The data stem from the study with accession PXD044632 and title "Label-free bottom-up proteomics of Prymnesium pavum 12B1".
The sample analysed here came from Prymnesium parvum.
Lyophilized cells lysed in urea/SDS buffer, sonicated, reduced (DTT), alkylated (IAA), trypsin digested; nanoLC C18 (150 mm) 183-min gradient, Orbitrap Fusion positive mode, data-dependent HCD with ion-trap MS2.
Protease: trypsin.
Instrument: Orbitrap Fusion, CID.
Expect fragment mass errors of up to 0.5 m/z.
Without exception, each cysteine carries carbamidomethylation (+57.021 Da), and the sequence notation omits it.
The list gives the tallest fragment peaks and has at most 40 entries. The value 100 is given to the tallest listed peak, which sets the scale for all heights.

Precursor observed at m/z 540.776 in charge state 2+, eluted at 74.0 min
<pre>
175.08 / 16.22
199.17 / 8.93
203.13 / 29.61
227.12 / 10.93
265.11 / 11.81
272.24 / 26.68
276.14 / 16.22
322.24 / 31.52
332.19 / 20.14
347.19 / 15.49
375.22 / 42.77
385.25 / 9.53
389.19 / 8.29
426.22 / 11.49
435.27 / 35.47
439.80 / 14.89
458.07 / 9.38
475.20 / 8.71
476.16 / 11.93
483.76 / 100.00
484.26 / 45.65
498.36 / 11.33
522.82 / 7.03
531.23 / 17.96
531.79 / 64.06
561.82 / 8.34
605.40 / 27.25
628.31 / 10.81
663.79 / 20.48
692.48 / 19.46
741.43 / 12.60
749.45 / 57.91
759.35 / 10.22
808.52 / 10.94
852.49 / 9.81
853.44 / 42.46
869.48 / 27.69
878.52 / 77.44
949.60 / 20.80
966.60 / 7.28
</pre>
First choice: MAEGSGLIFR
Estimated confidence: high
Alternative assignments: none found
Formula: C47H77N13O14S | Calculated monoisotopic mass: 1079.5434 Da | Share of listed intensity explained: 55% | Bonds covered: 7 of 9 | From protein: Calmodulin (AB1Y20_003034, A0AB34JAQ5) | Precursor neutral mass: 1079.537 Da | Order not shown by the fragments: G6-L7, F9-R10
Annotation: y1 or a2 175.08, b2 203.13, y2 322.24, b3 332.19, y7^2+ 375.22, b4 389.19, y3 435.27, y8^2+ 439.80, y9^2+ 475.20, b5 476.16, precursor-H2O^2+ 531.79, y5 605.40, b7-H2O 628.31, y6 692.48, b8-H2O 741.43, y7 749.45, b8 759.35, y8 878.52, y9 949.60